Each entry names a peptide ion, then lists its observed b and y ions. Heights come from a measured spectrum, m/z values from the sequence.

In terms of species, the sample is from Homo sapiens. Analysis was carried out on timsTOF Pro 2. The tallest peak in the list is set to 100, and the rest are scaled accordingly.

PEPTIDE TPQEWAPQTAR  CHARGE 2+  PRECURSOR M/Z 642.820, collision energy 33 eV
643.352 <100.00>[y6+]  456.209 <81.10>[b4+]  327.166 <75.98>[b3+]  475.262 <59.62>[y4+]  347.204 <50.54>[y3+]
1086.533 <50.54>[y9+]  829.432 <48.36>[y7+]  642.288 <44.73>[b5+]  572.315 <34.55>[y5+]  1183.585 <30.91>[y10+]
958.474 <28.00>[y8+]  713.325 <23.63>[b6+]  1110.521 <20.73>[b10+]

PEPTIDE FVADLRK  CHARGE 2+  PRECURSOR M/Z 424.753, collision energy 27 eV
416.298 <100.00>[y3+]  602.362 <99.22>[y5+]  247.144 <50.59>[b2+]  303.214 <47.41>[y2+]  701.430 <36.25>[y6+]
531.325 <29.49>[y4+]

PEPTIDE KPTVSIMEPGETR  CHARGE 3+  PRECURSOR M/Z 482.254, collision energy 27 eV
757.428 <100.00>[b7+]  426.271 <37.55>[b4+]  626.387 <34.23>[b6+]  886.470 <31.88>[b8+]  559.283 <27.25>[y5+]